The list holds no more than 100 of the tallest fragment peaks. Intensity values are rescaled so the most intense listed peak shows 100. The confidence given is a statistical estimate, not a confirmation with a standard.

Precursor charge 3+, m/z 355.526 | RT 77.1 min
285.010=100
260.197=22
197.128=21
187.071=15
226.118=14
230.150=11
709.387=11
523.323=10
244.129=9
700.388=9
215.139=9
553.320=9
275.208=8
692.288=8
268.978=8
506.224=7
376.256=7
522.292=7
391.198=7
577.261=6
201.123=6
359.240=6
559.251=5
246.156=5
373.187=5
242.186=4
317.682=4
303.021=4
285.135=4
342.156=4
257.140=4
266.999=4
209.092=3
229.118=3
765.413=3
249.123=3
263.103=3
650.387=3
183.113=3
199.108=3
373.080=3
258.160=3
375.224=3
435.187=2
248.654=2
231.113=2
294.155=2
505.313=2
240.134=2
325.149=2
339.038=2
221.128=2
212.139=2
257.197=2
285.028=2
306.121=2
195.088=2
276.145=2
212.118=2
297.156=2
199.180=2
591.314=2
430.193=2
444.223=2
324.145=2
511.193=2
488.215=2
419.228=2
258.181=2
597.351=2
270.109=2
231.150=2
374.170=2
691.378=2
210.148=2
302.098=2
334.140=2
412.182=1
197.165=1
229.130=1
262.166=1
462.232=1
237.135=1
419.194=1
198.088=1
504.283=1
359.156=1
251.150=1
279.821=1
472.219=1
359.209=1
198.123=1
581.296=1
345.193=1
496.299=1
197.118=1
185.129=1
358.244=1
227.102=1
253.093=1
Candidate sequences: {"IDADKFDIK": "very likely, 90%"}
Modifications: none
Chemical formula: C48H77N11O16
Calculated mass: 1063.5550 Da
Intensity explained: 11%
Bonds covered: 6 of 8
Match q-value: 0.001
Protein: Large ribosomal subunit protein uL23 (rplW, Q8KAH4)
Position in protein: 30-38
Protein's organism: Chlorobaculum tepidum
Order not fixed by the main ion series: I1-D2, I8-K9
Assigned peaks: 260.197 [y2 +IK], 375.224 [y3 +D], 522.292 [y4 +F], 650.387 [y5 +K], 765.413 [y6 +D], 229.118 [b2 +ID], 242.186 [y2-H2O], 504.283 [y4-H2O], 201.123 [a2]

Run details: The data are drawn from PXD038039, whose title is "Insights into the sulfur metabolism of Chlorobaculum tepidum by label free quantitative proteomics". This sample is of Chlorobaculum tepidum TLS origin. Sample details: material: whole cell lysate; time: 40 hours post incubation. Digestion of the proteins employed trypsin. Ion dissociation was performed by HCD.